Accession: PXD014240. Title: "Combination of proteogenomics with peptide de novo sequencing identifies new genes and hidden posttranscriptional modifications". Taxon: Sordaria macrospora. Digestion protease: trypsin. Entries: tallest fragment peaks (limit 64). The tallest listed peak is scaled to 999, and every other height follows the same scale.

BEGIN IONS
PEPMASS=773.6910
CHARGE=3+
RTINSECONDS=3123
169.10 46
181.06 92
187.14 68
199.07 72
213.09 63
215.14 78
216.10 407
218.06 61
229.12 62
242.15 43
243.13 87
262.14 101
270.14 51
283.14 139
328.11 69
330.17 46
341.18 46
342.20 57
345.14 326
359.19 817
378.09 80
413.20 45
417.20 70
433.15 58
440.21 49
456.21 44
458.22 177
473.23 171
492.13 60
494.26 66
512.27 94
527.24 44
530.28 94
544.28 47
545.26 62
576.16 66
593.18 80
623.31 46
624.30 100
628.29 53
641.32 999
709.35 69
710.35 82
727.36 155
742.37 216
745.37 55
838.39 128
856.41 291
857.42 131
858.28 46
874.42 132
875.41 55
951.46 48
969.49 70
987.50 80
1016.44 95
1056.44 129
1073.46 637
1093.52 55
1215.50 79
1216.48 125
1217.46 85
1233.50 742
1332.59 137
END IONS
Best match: SQELSTVELVC[Carbamidomethyl]GC[Carbamidomethyl]NTPANPDK (prob. 99%)
Chemical formula: C94H155N27O37S2; Calculated monoisotopic mass: 2318.0519 Da; Precursor mass error: -0.3 ppm; Intensity explained: 82%; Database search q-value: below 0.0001; Protein match: BAH domain-containing protein (SMACR_08051, A0A8S8ZLG4); Stretches of unproven order: S1-Q2, T6-V7, D20-K21
Peak annotations: [(169.10, "internal-PA"), (199.07, "b2-NH3+"), (213.09, "internal-PD"), (215.14, "internal-EL-CO"), (216.10, "b2+"), (218.06, "internal-C[Carbamidomethyl]G"), (229.12, "internal-VE"), (243.13, "internal-EL"), (262.14, "y2+"), (270.14, "internal-TPA"), (283.14, "internal-PAN"), (328.11, "b3-NH3+"), (330.17, "internal-ELS"), (341.18, "y3-H2O+"), (345.14, "b3+"), (359.19, "y3+"), (378.09, "internal-C[Carbamidomethyl]GC[Carbamidomethyl]"), (417.20, "internal-STVE"), (433.15, "internal-GC[Carbamidomethyl]NT"), (440.21, "b4-H2O+"), (456.21, "y4-NH3+"), (458.22, "b4+"), (473.23, "y4+"), (492.13, "internal-C[Carbamidomethyl]GC[Carbamidomethyl]N"), (527.24, "b5-H2O+"), (544.28, "y5+"), (545.26, "b5+"), (623.31, "y6-H2O+"), (624.30, "y6-NH3+"), (628.29, "b6-H2O+"), (641.32, "y6+"), (727.36, "b7-H2O+"), (742.37, "y7+"), (745.37, "b7+"), (856.41, "y8+"), (874.42, "b8+"), (969.49, "b9-H2O+"), (987.50, "b9+"), (1016.44, "y9+"), (1056.44, "y10-NH3+"), (1073.46, "y10+"), (1216.48, "y11-NH3+"), (1233.50, "y11+")]